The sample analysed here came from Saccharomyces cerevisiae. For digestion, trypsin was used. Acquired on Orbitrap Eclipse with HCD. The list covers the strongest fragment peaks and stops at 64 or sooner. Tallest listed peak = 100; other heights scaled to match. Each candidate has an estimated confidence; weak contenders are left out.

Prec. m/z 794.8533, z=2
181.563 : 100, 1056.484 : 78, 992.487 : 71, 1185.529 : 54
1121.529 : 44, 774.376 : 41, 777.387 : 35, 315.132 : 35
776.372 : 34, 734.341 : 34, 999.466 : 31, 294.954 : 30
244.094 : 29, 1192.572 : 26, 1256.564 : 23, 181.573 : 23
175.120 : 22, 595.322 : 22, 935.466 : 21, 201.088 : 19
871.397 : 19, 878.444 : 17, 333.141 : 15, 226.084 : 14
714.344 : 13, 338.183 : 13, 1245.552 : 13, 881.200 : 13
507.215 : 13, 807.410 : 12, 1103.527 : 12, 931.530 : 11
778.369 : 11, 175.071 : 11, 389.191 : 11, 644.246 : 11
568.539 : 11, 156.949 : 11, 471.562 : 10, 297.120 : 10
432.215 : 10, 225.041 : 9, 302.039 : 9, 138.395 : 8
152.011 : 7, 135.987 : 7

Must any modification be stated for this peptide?
Yes. Modification(s): oxidation on M10 and acetylation on K13.

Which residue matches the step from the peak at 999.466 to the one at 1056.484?
The peaks are 57.018 apart, matching glycine (G) with residue mass 57.021.

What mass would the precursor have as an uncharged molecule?
Taking the proton mass 1.00728 off the m/z and then multiplying by 2 gives 1587.692 Da.

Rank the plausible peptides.
SSSAAEGGAM(+15.99)ESK(+42.01)YR
Chance of being right: 0.99

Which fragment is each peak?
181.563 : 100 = n/a, 1056.484 : 78 = y9, 992.487 : 71 = y9-64, 1185.529 : 54 = y10
1121.529 : 44 = y10-64, 774.376 : 41 = n/a, 777.387 : 35 = n/a, 315.132 : 35 = b4-18
776.372 : 34 = n/a, 734.341 : 34 = n/a, 999.466 : 31 = y8, 294.954 : 30 = n/a
244.094 : 29 = b3-18, 1192.572 : 26 = y11-64, 1256.564 : 23 = y11, 181.573 : 23 = n/a
175.120 : 22 = y1, 595.322 : 22 = y4, 935.466 : 21 = y8-64, 201.088 : 19 = n/a
871.397 : 19 = y6, 878.444 : 17 = y7-64, 333.141 : 15 = b4, 226.084 : 14 = n/a
714.344 : 13 = n/a, 338.183 : 13 = y2, 1245.552 : 13 = n/a, 881.200 : 13 = n/a
507.215 : 13 = n/a, 807.410 : 12 = n/a, 1103.527 : 12 = n/a, 931.530 : 11 = n/a
778.369 : 11 = n/a, 175.071 : 11 = b2, 389.191 : 11 = n/a, 644.246 : 11 = n/a
568.539 : 11 = n/a, 156.949 : 11 = n/a, 471.562 : 10 = n/a, 297.120 : 10 = n/a
432.215 : 10 = n/a, 225.041 : 9 = n/a, 302.039 : 9 = n/a, 138.395 : 8 = n/a
152.011 : 7 = n/a, 135.987 : 7 = n/a

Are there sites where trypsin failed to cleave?
Zero.

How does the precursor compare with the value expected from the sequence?
The error is +5.4 ppm, given a calculated m/z of 794.8490.